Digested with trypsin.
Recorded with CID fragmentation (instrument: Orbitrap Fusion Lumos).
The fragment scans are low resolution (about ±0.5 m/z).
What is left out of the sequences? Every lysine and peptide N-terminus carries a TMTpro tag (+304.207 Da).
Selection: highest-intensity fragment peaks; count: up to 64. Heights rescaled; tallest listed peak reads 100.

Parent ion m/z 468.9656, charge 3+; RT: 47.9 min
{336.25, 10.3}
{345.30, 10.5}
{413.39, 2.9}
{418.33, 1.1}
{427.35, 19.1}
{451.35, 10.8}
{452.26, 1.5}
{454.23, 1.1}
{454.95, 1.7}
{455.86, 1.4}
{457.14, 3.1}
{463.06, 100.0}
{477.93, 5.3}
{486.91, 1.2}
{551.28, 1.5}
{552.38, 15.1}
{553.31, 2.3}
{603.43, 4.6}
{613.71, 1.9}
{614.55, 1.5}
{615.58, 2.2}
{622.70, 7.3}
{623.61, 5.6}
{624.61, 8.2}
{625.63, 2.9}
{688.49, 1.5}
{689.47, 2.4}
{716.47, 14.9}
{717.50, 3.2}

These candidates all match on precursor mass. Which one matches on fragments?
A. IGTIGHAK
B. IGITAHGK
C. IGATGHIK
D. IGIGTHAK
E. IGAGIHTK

Answer: E

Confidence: 95%
Ions assigned: 345.30 -> y3++ | 427.35 -> b6++ | 451.35 -> y1+ | 452.26 -> y1+ 13C | 463.06 -> precursor-H2O+++ | 477.93 -> b7++ | 552.38 -> y2+ | 553.31 -> y2+ 13C | 603.43 -> b4+ | 689.47 -> y3+ | 716.47 -> b5+ | 717.50 -> b5+ 13C